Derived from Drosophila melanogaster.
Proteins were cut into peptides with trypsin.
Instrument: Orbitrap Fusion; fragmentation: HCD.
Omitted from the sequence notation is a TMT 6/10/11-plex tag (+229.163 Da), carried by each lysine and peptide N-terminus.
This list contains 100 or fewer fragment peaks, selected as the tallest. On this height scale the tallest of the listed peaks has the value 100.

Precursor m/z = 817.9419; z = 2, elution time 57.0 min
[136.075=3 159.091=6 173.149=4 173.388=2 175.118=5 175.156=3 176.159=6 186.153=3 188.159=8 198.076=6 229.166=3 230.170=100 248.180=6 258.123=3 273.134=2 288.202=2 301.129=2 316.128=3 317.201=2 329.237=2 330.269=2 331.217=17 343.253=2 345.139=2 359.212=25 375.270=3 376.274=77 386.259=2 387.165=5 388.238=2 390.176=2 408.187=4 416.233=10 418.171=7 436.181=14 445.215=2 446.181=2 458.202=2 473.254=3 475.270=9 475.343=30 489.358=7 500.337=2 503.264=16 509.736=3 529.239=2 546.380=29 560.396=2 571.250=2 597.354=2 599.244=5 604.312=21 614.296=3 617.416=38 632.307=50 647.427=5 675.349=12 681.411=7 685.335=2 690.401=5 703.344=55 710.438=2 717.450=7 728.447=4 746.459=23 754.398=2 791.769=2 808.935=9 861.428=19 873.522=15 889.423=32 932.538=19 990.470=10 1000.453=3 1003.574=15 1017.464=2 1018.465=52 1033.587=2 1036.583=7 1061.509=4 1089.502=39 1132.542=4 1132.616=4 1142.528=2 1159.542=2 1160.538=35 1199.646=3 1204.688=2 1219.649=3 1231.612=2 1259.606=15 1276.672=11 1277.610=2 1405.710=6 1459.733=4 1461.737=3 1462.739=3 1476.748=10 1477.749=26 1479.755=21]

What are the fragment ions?
376.274 is y1, 475.343 is y2, 546.380 is y3, 617.416 is y4, 746.459 is y5, 932.538 is y6, 1003.574 is y7, 1132.616 is y8, 1219.649 is y9, 1276.672 is y10, 359.212 is b1, 416.233 is b2, 503.264 is b3, 632.307 is b4, 703.344 is b5, 889.423 is b6, 1018.465 is b7, 1089.502 is b8, 1160.538 is b9, 1259.606 is b10, 728.447 is y5-H2O, 614.296 is b4-H2O, 685.335 is b5-H2O, 1000.453 is b7-H2O, 1142.528 is b9-H2O, 331.217 is a1, 388.238 is a2, 475.270 is a3, 604.312 is a4, 675.349 is a5, 861.428 is a6, 990.470 is a7, 1061.509 is a8, 1132.542 is a9, 1231.612 is a10, 808.935 is prec-H2O++, 258.123 is int. AW, 316.128 is int. WE, 345.139 is int. GSEA, 387.165 is int. EAW, 458.202 is int. AWEA, 159.091 is Imm-W, 230.170 is tag ion

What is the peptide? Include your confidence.
EGSEAWEAAVK
Match probability: 0.99

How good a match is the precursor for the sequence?
m/z (calc) = 817.9431; error = -1.5 ppm.

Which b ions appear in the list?
b1, b2, b3, b4, b5, b6, b7, b8, b9 and b10.